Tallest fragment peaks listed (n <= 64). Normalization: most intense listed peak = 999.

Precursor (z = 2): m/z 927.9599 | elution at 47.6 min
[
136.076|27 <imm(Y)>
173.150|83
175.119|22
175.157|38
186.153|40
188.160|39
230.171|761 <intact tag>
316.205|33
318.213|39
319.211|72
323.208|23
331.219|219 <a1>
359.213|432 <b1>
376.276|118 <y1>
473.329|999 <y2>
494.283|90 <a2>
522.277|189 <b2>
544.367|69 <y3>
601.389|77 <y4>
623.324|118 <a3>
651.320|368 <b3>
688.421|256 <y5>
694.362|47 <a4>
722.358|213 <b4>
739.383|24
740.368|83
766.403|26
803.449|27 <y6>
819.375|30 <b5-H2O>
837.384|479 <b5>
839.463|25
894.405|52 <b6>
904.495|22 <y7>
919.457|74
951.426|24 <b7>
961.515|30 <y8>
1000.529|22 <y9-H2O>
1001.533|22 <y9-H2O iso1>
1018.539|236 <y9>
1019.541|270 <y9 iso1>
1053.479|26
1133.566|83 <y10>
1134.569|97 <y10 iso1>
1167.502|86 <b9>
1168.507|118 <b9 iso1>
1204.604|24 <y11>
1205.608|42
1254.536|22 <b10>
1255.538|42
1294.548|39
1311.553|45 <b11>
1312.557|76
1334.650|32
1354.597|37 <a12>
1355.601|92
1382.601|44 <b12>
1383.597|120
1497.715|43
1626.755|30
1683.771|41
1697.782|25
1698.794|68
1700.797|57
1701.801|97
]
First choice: [TMT6plex]-EYEAN[Deamidated]GGTDSGAPK[TMT6plex]
Confidence in the match: confident, 99%
Formula: C73[13C]8H125N17[15N]2O30
Theoretical neutral mass: 1853.9049 Da
Intensity explained: 80%
Cleavages seen: 13 of 13
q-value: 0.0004

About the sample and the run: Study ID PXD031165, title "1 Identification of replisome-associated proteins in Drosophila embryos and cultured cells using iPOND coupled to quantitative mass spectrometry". Source species: Drosophila melanogaster. Experimental condition: extract: iPOND streptavidin pull-down of EdU-labelled nascent chromatin; multiplexed conditions: EdU pulse and thymidine chase replicates. The peptides come from proteins digested with trypsin. How were the ions fragmented? By HCD.